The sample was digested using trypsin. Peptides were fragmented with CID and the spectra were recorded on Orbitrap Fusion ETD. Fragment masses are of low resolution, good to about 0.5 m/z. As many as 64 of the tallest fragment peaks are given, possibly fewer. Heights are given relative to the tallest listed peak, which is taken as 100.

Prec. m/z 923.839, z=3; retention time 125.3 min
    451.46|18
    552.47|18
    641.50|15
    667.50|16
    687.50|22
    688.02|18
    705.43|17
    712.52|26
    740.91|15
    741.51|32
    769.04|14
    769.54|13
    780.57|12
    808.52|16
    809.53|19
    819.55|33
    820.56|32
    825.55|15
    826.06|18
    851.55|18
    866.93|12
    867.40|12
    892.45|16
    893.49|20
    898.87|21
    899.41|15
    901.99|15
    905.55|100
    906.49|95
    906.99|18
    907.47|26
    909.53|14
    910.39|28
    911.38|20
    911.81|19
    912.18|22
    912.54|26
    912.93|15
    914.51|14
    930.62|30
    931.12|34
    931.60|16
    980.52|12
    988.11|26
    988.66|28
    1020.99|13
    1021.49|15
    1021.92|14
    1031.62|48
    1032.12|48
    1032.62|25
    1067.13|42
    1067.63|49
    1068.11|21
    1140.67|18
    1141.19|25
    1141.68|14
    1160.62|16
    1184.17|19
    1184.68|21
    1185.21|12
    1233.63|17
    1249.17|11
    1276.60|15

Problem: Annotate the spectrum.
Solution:
- 1031.62: y16^2
- 1067.13: y17^2
- 930.62: y14^2
- 910.39: b9
- 988.11: y15^2
- 911.38: b9 iso1
- 1184.17: y19^2
- 451.46: y1
- 1140.67: y18^2
- 851.55: y5
- 552.47: y2
- 1233.63: b12
- 892.45: b9-H2O
- 667.50: y3
- 825.55: b15^2 or y12^2
- 1021.49: y7
- 769.04: y11^2
- 780.57: y4

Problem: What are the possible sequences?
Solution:
1. TATESFASDPILYRPVAVALDTK[+304.2054] - almost certain

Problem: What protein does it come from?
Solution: Pyruvate kinase PKM (PKM, P14618), residues 93 to 115.

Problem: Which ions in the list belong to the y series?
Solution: y1, y2, y3, y4, y5, y7, y11, y14, y15, y16, y17, y18 and y19.

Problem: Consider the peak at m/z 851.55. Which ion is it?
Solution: That's y5 at m/z 851.55, in other words the last 5 residues (ALDTK), charge 1+.